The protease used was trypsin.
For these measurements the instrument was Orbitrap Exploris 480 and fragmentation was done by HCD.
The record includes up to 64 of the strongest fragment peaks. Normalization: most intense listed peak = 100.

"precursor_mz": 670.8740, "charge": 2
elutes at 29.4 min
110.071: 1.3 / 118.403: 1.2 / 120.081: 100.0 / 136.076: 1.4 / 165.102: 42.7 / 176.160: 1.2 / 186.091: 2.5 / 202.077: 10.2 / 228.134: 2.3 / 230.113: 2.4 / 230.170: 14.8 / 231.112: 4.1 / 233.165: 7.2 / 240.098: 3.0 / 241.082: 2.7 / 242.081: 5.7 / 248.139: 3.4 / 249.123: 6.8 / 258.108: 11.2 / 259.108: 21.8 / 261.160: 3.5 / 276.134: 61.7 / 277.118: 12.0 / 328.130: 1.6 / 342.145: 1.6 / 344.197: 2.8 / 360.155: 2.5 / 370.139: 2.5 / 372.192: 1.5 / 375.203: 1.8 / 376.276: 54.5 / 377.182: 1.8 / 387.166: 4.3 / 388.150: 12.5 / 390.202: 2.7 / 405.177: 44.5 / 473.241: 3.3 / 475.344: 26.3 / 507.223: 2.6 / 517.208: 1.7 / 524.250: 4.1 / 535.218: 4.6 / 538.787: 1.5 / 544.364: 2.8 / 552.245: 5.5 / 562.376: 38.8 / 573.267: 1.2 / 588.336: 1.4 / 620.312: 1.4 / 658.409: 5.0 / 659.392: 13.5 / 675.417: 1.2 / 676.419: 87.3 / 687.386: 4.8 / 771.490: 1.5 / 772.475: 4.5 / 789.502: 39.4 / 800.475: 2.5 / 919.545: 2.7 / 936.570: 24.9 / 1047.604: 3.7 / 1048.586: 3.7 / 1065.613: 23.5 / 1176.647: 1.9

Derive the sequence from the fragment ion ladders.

With m/z 670.8740 and charge 2+, the precursor has a neutral mass of 1339.733 Da.

Reading the y ions from the C-terminus, with water plus a proton (19.018) as the start:
y1 376.276: +357.258 = K(+229.16)
y2 475.344: +99.068 = V
y3 562.376: +87.032 = S
y4 676.419: +114.043 = N
y5 789.502: +113.083 = L/I
y6 936.570: +147.068 = F
y7 1065.613: +129.043 = E
Subtracting the last y ion from MH+: 275.13 = a gap (could be F + Q, in either order)

b-ion series, N-terminus onward, starting at 1.007 (a proton):
b2 276.134: +275.127 = a gap (could be F + Q, in either order)
b3 405.177: +129.043 = E
b4 552.245: +147.068 = F

These singly charged ions give only part of the sequence: <275.127>EFLNSVK(+229.16). L = Leu or Ile.

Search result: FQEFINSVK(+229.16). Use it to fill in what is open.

FQ accounts for the 275.127 gap (calc. 275.127).
Whole peptide: calculated 1339.734 Da, measured 1339.733.

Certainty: 0.99
Interpreted peaks: y(1) (376.276); y(2) (475.344); y(3) (562.376); y(4) (676.419); y(5) (789.502); y(6) (936.570); y(7) (1065.613); b(2) (276.134); b(3) (405.177); b(4) (552.245); y(3)-H2O (544.364); y(4)-H2O (658.409); y(4)-NH3 (659.392); y(5)-H2O (771.490); y(5)-NH3 (772.475); y(6)-NH3 (919.545); y(7)-H2O (1047.604); y(7)-NH3 (1048.586); y(8)-NH3 (1176.647); y(8)-H2O++ (588.336); b(2)-NH3 (259.108); b(3)-H2O (387.166); b(3)-NH3 (388.150); b(4)-NH3 (535.218); a(2) (248.139); a(3) (377.182); a(4) (524.250); int. IN (228.134); int. QE-CO (230.113); int. FI-CO (233.165); int. QE-H2O (240.098); int. EF-CO (249.123); int. QE (258.108); int. FI (261.160); int. EF (277.118); int. EFI-H2O (372.192); int. FIN (375.203); int. EFI (390.202); imm(F) (120.081); cleaved tag (230.170)